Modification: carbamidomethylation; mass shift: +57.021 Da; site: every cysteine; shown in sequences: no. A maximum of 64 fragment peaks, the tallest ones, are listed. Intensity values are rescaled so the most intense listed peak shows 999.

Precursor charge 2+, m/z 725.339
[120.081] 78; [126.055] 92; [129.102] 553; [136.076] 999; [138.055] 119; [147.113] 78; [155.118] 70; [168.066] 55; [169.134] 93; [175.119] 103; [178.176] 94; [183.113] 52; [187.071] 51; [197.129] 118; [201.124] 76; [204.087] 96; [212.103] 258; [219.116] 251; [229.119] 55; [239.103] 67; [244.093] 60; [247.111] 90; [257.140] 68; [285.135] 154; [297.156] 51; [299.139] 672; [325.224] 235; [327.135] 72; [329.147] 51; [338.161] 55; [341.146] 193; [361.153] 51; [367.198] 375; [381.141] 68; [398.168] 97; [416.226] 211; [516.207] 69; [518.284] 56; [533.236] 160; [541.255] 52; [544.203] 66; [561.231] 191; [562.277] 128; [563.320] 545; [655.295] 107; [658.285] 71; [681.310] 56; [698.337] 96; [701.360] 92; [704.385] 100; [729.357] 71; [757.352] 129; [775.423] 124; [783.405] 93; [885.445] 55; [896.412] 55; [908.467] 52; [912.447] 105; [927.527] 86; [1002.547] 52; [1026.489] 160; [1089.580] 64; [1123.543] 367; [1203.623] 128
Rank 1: YYPNEGYPVKGY
How sure: 0.99
PTMs: none
Chemical formula: C70H92N14O20
Share of listed intensity explained: 48%
Cleavages seen: 7 of 11
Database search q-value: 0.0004
Measured neutral mass: 1448.663 Da
Peptide ends: one end was not made by the enzyme
Ions assigned: Imm-Y = 136.076 | y2 = 239.103 | a2 = 299.139 | int(PVK) = 325.224 | b2 = 327.135 | int(PNE) = 341.146 | y3 = 367.198 | int(PNEG) = 398.168 | int(PNEGY) = 561.231 | y10(2+) = 562.277 | y5 = 563.320 | int(PNEGYP) = 658.285 | y7 = 783.405 | y8 = 912.447 | y9 = 1026.489 | y10 = 1123.543

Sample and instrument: Peptides were produced with trypsin as the protease. The instrument in this experiment was Orbitrap Fusion Lumos; ions were fragmented by HCD.